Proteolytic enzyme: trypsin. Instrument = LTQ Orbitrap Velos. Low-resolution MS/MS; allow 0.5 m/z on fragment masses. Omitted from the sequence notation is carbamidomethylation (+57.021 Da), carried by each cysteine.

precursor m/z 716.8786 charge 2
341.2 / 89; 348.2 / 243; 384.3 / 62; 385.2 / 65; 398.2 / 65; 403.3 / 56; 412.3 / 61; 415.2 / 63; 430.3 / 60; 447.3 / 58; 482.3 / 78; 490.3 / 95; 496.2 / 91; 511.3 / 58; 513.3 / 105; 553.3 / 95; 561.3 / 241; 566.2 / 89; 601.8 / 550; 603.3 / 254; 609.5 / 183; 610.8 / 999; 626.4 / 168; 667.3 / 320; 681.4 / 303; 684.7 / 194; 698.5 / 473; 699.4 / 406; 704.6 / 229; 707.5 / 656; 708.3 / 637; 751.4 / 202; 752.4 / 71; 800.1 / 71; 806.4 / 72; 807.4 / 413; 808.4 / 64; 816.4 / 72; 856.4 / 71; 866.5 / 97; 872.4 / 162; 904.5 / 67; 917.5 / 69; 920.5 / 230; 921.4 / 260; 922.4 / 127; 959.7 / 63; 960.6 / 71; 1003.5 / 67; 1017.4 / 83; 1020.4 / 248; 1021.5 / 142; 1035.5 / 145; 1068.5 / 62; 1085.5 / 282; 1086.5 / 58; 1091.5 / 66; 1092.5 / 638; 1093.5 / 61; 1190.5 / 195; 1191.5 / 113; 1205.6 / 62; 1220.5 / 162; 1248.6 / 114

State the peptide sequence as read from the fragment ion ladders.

Since the precursor at m/z 716.8786 has charge 2+, its neutral mass is 1431.743 Da.

Start at 19.018 (water plus a proton) and follow the y series from the C-terminus:
y? 348.2: +329.2 = a gap, not read here
y? 447.3: +99.1 = V
y? 561.3: +114.0 = N
y? 807.4: +246.1 = a gap, perhaps D + M, or F + V, or M(+15.99) + V
y? 920.5: +113.1 = L/I
y? 1035.5: +115.0 = D
y? 1092.5: +57.0 = G
y? 1220.5: +128.0 = K/Q
MH+ minus the last y ion: 212.2 = a gap, perhaps D + P, or L/I + V

b series, N-terminal end first, starting from the mass of a proton (1.007):
b? 341.2: +340.2 = a gap, not read here
b? 398.2: +57.0 = G
b? 513.3: +115.1 = D
b? 626.4: +113.1 = L/I
b? 872.4: +246.0 = a gap, perhaps D + M, or F + V, or M(+15.99) + V
b? 1085.5: +213.1 = a gap, perhaps G + R, or N + V
b? 1248.6: +163.1 = Y
Delta mass, final b ion to full peptide (MH+ minus water): 166.1 = a gap, not read here

Together the steps give [212.2](K/Q)GDL[246.0]NVY[166.1], with each open stretch written as its mass. L = Leu or Ile.

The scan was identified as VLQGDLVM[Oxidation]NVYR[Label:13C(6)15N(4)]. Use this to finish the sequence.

212.2 = VL (calculated 212.152)
246.0 = VM[Oxidation] (calculated 246.104)
166.1 = R[Label:13C(6)15N(4)] (calculated 166.109)
Peptide mass: 1431.742 Da (calculated).

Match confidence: 0.99
Ions assigned: b3 at 341.2, y2 at 348.2, b4 at 398.2, y3-NH3 at 430.3, y3 at 447.3, b5-NH3 at 496.2, b5 at 513.3, y4 at 561.3, y10++ at 610.8, b6 at 626.4, y11++ at 667.3, prec-H2O++ at 707.5, y6 at 807.4, y6 isotope at 808.4, b8 at 872.4, y7 at 920.5, y8 at 1035.5, b10-NH3 at 1068.5, b10 at 1085.5, b10 isotope at 1086.5, y9 at 1092.5, y9 isotope at 1093.5, y10 at 1220.5, b11 at 1248.6